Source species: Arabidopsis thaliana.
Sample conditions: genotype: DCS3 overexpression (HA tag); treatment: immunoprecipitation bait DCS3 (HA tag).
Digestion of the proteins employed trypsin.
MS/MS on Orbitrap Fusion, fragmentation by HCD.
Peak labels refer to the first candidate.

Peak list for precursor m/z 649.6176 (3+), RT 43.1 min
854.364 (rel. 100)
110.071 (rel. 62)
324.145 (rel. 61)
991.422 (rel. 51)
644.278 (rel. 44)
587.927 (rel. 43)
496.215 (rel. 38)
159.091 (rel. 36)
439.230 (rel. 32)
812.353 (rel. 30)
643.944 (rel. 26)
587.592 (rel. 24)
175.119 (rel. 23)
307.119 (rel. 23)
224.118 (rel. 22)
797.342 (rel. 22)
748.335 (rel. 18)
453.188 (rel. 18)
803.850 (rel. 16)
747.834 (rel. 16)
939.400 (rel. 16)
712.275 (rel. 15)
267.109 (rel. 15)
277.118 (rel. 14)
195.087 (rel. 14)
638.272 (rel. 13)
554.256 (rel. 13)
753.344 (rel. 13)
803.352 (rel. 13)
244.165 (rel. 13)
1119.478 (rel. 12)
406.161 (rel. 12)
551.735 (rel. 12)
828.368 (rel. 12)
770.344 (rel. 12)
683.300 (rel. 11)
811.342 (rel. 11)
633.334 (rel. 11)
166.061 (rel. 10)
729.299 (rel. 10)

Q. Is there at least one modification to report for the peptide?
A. Negative.

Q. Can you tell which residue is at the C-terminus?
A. R = arginine.

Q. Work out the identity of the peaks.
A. 175.119 y1 | 439.230 y3 | 554.256 y4 | 683.300 y5 | 797.342 y6 | 854.364 y7 | 991.422 y8 | 496.215 y8++ | 1119.478 y9 | 747.834 y12++ | 812.353 y13++ | 587.592 y14+++ | 324.145 b2 | 453.188 b3 | 729.299 b5 | 828.368 b6 | 551.735 y9-NH3++ | 803.352 y13-H2O++ | 939.400 b7-NH3 | 643.944 parent-NH3+++ | 195.087 internal-HG | 267.109 internal-HE | 277.118 internal-EF | 406.161 internal-EFE | 110.071 imm H | 159.091 imm W | 587.927 y14+++ M+1 | 644.278 parent-NH3+++ M+1 | 748.335 y12++ M+1 | 803.850 y13-H2O++ M+1

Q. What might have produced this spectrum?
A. WHEFEVQHGNEDTYR 99%